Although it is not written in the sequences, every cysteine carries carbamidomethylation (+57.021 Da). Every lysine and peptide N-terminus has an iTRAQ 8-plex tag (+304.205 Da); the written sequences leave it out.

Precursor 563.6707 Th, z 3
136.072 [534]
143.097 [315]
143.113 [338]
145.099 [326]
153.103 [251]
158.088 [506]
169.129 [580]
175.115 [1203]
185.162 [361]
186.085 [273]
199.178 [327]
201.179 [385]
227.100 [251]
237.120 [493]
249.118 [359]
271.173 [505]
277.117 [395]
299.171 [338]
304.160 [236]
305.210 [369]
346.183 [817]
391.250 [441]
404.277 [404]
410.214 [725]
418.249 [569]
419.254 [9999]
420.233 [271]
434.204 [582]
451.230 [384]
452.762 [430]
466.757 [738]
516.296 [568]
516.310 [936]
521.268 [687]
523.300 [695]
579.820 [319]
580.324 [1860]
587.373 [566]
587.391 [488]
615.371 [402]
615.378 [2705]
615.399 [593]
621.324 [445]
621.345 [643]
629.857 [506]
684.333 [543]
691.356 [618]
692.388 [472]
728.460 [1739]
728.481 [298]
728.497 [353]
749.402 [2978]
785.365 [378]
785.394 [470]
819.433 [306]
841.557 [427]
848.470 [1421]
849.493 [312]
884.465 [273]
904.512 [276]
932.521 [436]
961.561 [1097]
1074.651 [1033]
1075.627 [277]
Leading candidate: NPVIIVGAGIFER
Confidence: secure, 99%
Modifications: only the fixed ones
Elemental formula: C71[13C]7H129N20[15N]O20
Mass error: -1.5 ppm
Bond coverage: 10 of 12
Order taken from the database: G9-I10, E12-R13
What each peak is: 304.160 is y2 +ER | 451.230 is y3 +F | 621.345 is y5 +GI | 692.388 is y6 +A | 749.402 is y7 +G | 848.470 is y8 +V | 961.561 is y9 +I | 1074.651 is y10 +I | 419.254 is b1 +N | 516.310 is b2 +P | 615.378 is b3 +V | 728.460 is b4 +I | 841.557 is b5 +I | 434.204 is y3-NH3 | 587.373 is a3 | 299.171 is int GAGI
Probable co-eluting peptide: RDDQILNVLVTYTASSR [z=4] - 521.268 is y5 | 684.333 is y6 | 819.433 is b4 | 932.521 is b5

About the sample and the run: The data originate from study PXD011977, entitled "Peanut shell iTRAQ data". The material is from Arachis hypogaea. Sample details: run type: fraction series; material: shell; extract: high-pH reversed-phase peptide fraction; itraq channels: mixed treatment conditions. Proteolysis: trypsin. Mass spectrometer used: TripleTOF 5600.